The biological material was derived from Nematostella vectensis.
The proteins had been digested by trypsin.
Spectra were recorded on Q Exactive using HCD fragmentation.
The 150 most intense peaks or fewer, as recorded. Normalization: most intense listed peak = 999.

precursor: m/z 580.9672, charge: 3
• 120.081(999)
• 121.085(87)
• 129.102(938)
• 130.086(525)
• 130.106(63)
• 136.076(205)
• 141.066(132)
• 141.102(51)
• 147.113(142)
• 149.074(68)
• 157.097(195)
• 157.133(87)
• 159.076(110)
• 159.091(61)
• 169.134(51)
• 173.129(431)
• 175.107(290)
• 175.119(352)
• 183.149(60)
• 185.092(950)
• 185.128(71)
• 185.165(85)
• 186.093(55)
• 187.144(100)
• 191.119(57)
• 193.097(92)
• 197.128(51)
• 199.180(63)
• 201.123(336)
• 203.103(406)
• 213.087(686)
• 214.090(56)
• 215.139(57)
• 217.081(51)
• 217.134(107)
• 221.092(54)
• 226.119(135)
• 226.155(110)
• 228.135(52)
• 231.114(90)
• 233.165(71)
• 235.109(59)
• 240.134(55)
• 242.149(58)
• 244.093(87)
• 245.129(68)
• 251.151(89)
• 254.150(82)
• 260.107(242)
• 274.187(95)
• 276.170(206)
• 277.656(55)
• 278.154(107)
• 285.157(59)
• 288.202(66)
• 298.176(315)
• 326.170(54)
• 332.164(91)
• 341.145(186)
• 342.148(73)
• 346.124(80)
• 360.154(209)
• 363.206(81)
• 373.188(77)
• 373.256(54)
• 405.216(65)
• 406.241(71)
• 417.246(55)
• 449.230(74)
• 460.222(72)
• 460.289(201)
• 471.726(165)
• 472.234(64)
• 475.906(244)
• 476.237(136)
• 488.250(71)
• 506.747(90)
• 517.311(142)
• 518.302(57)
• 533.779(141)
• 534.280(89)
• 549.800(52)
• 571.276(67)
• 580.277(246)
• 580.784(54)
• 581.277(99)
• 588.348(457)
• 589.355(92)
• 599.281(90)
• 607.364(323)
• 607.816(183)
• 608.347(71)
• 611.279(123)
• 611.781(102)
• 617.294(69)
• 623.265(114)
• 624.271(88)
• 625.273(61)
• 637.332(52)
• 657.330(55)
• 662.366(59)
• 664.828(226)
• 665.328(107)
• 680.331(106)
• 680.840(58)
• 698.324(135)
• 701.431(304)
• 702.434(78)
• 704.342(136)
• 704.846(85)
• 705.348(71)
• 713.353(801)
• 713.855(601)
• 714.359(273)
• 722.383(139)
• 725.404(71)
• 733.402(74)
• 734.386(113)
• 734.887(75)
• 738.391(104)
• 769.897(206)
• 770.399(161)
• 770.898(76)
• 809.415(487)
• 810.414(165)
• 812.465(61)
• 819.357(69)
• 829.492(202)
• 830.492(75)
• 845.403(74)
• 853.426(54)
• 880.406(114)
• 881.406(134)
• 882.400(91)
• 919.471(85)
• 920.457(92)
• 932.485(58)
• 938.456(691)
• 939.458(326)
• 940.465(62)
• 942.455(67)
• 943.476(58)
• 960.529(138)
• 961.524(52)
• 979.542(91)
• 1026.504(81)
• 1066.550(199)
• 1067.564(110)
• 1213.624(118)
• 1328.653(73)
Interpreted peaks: 120.081 -> F immonium; 121.085 -> F immonium M+1; 175.107 -> a2; 175.119 -> y1; 185.092 -> b2-H2O; 186.093 -> b2-H2O M+1; 187.144 -> int TL-CO; 197.128 -> int TL-H2O; 203.103 -> b2; 213.087 -> int PD; 214.090 -> int PD M+1; 215.139 -> int TL; 217.081 -> int ES; 235.109 -> int FS; 274.187 -> y2; 276.170 -> int FK; 298.176 -> b3-H2O; 326.170 -> int LPD; 360.154 -> int PDF; 373.256 -> y3; 405.216 -> y7²⁺; 460.289 -> y4; 475.906 -> y12³⁺; 476.237 -> y12³⁺ M+1; 488.250 -> int PDFK; 533.779 -> y9²⁺; 534.280 -> y9²⁺ M+1; 607.364 -> y5; 617.294 -> int PDFKE; 657.330 -> b6-H2O; 664.828 -> y11²⁺; 665.328 -> y11²⁺ M+1; 704.342 -> y12-H2O²⁺; 704.846 -> y12-H2O²⁺ M+1; 705.348 -> y12-H2O²⁺ M+2; 713.353 -> y12²⁺; 713.855 -> y12²⁺ M+1; 714.359 -> y12²⁺ M+2; 722.383 -> y6; 769.897 -> y13²⁺; 770.399 -> y13²⁺ M+1; 770.898 -> y13²⁺ M+2; 809.415 -> y7; 810.414 -> y7 M+1; 920.457 -> y8-H2O; 932.485 -> b8; 938.456 -> y8; 939.458 -> y8 M+1; 940.465 -> y8 M+2; 1066.550 -> y9; 1213.624 -> y10; 1328.653 -> y11
Candidate sequences:
1. TTLPDFKESDFSVVR: high
Modifications: none
Molecular formula: C78H121N19O26
Error: +3.9 ppm
Intensity explained: 50%
Bond coverage: 13 of 14
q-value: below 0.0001
Source protein: Sorting nexin (NEMVEDRAFT_v1g161158, A7RP73)
Measured neutral mass: 1739.880 Da
Stretches of unproven order: none